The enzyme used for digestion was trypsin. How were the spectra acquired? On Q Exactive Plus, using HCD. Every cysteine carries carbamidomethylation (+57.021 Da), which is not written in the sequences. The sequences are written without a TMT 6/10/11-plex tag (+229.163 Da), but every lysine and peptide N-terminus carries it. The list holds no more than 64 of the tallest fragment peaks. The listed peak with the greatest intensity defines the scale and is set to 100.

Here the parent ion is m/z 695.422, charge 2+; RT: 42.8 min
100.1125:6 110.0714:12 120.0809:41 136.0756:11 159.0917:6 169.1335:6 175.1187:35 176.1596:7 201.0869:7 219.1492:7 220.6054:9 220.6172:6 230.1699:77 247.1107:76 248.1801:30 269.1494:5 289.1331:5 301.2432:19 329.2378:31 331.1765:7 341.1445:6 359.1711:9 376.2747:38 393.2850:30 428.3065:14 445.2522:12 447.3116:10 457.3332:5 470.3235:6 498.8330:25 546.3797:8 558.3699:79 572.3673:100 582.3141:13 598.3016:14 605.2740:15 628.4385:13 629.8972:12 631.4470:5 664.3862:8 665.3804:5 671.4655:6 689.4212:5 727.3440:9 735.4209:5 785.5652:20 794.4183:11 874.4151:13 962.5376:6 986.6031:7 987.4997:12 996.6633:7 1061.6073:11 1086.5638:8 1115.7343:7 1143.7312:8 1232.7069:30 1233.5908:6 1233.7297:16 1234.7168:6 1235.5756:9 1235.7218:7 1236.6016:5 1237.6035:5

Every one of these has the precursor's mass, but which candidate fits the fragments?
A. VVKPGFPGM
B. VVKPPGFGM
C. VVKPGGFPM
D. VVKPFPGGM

C

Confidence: almost certain
What each peak is:
* 120.0809 = immonium F
* 230.1699 = intact tag
* 247.1107 = y2+
* 301.2432 = a1+
* 329.2378 = b1+
* 359.1711 = int. PGGF
* 428.3065 = b2+
* 470.3235 = b5++
* 498.8330 = b6++
* 572.3673 = b7++
* 605.2740 = y6+
* 785.5652 = b3+
* 962.5376 = y7+
* 996.6633 = b6+
* 1061.6073 = y8+
* 1115.7343 = a7+
* 1143.7312 = b7+